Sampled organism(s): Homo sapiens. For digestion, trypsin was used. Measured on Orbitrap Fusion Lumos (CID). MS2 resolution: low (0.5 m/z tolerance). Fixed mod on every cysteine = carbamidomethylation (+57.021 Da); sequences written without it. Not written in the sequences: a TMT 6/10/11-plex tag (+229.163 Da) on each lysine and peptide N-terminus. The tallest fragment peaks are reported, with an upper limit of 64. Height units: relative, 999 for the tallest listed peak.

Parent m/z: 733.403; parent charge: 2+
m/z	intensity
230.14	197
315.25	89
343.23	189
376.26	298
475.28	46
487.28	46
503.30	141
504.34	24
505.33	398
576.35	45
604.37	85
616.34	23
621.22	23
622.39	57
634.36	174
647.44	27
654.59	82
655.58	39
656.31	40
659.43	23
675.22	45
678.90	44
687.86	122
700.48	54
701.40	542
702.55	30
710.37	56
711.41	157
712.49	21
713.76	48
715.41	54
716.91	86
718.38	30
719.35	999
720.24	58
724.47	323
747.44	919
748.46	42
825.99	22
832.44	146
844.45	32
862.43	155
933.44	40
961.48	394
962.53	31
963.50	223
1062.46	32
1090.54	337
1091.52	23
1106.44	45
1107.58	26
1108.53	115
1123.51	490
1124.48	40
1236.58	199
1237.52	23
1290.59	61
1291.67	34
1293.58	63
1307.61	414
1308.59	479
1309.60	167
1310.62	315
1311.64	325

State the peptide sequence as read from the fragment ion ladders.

A precursor at m/z 733.403 with charge 2+ means a neutral mass of 1464.791 Da.

Series: y; read from: C-terminus; start: water plus a proton (19.018):
y1 376.26: +357.24 = K(+229.16)
y2 505.33: +129.07 = E
y3 634.36: +129.03 = E
y4 747.44: +113.08 = L/I
y5 862.43: +114.99 = D
y6 963.50: +101.07 = T
y7 1123.51: +160.01 = C(+57.02)
Last y ion to whole peptide (MH+): 342.29 = L/I with the terminal +229.16

The b ladder begins at 1.007 (a proton) and is read from the N-terminus:
b1 343.23: +342.22 = L/I with the terminal +229.16
b2 503.30: +160.07 = C(+57.02)
b3 604.37: +101.07 = T
b4 719.35: +114.98 = D
b5 832.44: +113.09 = L/I
b6 961.48: +129.04 = E
b7 1090.54: +129.06 = E
From the last b ion up to MH+ less water: 357.25 = K(+229.16)

The assignment is LCTDLEEK, and calculation gives its mass as 1464.790 Da. The mass differences alone cannot distinguish L from I.

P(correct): 0.99
Ion assignments:
b4	719.35
y4	747.44
b4-18	701.40
y7	1123.51
y2	505.33
b6	961.48
b7	1090.54
precursor-18^2+	724.47
y1	376.26
y6	963.50
b1	343.23
y3	634.36
y5	862.43
b5	832.44
b2	503.30
a1	315.25
b3	604.37
b4 isotope	720.24
a2	475.28
y2-18	487.28
a3	576.35
y7-17	1106.44
y4 isotope	748.46
a6	933.44
y7 isotope	1124.48
y5-18	844.45
b6 isotope	962.53
b4-18 isotope	702.55
y7-17 isotope	1107.58
b2 isotope	504.34
y3-18	616.34
b7 isotope	1091.52